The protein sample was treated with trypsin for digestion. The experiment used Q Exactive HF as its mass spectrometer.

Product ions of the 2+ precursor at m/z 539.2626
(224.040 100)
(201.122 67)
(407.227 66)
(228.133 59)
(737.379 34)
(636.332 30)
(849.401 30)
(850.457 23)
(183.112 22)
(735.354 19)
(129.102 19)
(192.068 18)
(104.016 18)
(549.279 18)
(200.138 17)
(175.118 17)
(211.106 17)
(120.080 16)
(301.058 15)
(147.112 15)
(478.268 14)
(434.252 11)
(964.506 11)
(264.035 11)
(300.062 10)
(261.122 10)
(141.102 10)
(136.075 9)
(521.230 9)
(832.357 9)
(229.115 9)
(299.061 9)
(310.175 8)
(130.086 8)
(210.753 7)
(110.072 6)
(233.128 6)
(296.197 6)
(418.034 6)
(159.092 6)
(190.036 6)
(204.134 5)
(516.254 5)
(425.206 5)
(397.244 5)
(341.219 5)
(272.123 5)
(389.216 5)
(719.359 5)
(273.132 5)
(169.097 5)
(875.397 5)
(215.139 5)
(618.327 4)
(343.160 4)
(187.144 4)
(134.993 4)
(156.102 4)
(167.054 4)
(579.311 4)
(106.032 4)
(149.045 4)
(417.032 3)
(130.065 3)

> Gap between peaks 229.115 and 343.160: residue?
The residue matching the gap of 114.045 is asparagine (N), residue mass 114.043.

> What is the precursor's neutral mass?
1076.511 Da. Working: subtract the proton mass 1.00728 from the m/z, then multiply by 2.

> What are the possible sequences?
1. DINWDMKR [98%]

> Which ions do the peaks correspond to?
159.09: W immonium; 175.12: y1; 201.12: a2; 211.11: b2-H2O; 229.12: b2; 343.16: b3; 425.21: y6++; 434.25: y3; 549.28: y4; 735.35: y5; 849.40: y6

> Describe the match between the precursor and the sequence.
The calculated m/z equals 539.2609; accordingly, the error equals +3.1 ppm.

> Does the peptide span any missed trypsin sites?
1, namely after K7.

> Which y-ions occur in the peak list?
y1, y3, y4, y5 and y6.

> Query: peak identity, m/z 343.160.
m/z 343.160 corresponds to b3, i.e. the first 3 residues (DIN), charge 1+.